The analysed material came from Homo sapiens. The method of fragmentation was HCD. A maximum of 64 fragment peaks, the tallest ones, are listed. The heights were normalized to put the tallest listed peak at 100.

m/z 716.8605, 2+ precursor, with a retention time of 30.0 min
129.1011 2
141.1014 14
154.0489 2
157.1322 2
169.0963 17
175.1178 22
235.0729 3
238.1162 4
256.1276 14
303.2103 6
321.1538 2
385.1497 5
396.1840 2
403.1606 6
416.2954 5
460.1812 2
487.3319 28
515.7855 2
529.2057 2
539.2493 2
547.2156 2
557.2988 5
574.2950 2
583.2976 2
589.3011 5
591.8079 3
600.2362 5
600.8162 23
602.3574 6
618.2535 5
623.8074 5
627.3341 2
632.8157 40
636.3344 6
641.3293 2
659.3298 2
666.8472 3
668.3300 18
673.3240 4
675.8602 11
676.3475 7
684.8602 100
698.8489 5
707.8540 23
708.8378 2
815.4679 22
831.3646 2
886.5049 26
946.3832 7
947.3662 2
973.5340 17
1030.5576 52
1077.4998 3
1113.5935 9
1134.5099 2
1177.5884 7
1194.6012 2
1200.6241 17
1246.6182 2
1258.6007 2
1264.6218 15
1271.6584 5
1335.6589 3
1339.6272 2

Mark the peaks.
y1 175.1178, y2 303.2103, y3 416.2954, y4 487.3319, y5 602.3574, y7 815.4679, y8 886.5049, y9 973.5340, y10 1030.5576, y10(2+) 515.7855, y11 1177.5884, y11(2+) 589.3011, y12 1264.6218, y12(2+) 632.8157, y13 1335.6589, y13(2+) 668.3300, b2 169.0963, b3 256.1276, b4 403.1606, b5 460.1812, b6 547.2156, b7 618.2535, b9 831.3646, b10 946.3832, b13 1258.6007, y11-CH4SO 1113.5935, y11-CH4SO(2+) 557.2988, y12-CH4SO 1200.6241, y12-H2O 1246.6182, y12-CH4SO(2+) 600.8162, y12-H2O(2+) 623.8074, y13-CH4SO 1271.6584, y13-CH4SO(2+) 636.3344, y13-H2O(2+) 659.3298, b3-H2O 238.1162, b4-H2O 385.1497, b5-CH4SO 396.1840, b6-H2O 529.2057, b7-H2O 600.2362, b13-CH4SO 1194.6012, a2 141.1014, prec-CH4SO(2+) 684.8602, prec-H2O(2+) 707.8540, internal-SM[+15.9949] 235.0729

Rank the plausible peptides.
{"PASM[+15.9949]GSAVNDALKR": "99%"}

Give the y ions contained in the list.
y1, y2, y3, y4, y5, y7, y8, y9, y10, y11, y12 and y13.